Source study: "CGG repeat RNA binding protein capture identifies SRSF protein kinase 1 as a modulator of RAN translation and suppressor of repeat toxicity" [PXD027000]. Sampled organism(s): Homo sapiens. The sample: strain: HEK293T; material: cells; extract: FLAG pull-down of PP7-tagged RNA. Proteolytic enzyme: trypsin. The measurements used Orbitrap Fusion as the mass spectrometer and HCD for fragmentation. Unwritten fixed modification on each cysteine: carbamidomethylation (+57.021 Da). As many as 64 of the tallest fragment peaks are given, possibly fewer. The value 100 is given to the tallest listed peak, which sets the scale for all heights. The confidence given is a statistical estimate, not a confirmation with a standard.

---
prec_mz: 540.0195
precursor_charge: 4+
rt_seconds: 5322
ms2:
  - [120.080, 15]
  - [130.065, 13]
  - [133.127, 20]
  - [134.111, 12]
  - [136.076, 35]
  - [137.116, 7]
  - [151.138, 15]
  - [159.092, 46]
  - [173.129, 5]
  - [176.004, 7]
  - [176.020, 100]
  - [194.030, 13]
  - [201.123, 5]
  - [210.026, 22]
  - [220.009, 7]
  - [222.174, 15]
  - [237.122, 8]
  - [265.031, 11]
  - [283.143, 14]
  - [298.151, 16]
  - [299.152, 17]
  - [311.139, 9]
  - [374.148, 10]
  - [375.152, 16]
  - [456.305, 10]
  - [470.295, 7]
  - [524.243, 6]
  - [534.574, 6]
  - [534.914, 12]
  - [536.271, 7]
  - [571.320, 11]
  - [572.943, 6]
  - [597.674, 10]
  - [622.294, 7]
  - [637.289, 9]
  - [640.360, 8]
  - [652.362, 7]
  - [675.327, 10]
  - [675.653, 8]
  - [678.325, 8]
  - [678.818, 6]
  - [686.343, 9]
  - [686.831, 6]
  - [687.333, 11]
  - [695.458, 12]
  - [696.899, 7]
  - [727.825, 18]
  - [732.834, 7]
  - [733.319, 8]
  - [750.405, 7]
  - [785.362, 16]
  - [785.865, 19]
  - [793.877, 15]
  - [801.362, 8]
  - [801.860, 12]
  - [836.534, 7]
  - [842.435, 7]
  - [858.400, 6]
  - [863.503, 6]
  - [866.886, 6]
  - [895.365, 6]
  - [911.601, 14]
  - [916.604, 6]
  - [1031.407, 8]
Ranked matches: {"K(+4)YFLHDDR(+6)DDGVDYWAK(+4)": 0.99}
Calculated mass: 2156.0510 Da
Mass error: -1.0 ppm
Explained intensity: 38%
Cleavages seen: 10 of 16
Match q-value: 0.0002
Taxon: Homo sapiens
Order taken from the database: Y2-L4, D7-D10, Y14-W15
Peaks accounted for: Imm-W 159.092, Imm-Y 136.076, y1-H2O 133.127, b13-NH3 2+ isotope 785.865, b13-NH3 2+ 785.362, y2 222.174, b13 2+ 793.877, y1 151.138, Imm-F 120.080, y1-NH3 134.111, y13 2+ isotope 801.860, y4 571.320, y11 2+ 675.327, y5 686.343, b11-NH3 2+ 678.325, y13 2+ 801.362, y16 3+ 675.653, y7 842.435, y12 2+ 732.834, b11 2+ 686.831, y13 3+ 534.574, b14-NH3 2+ 866.886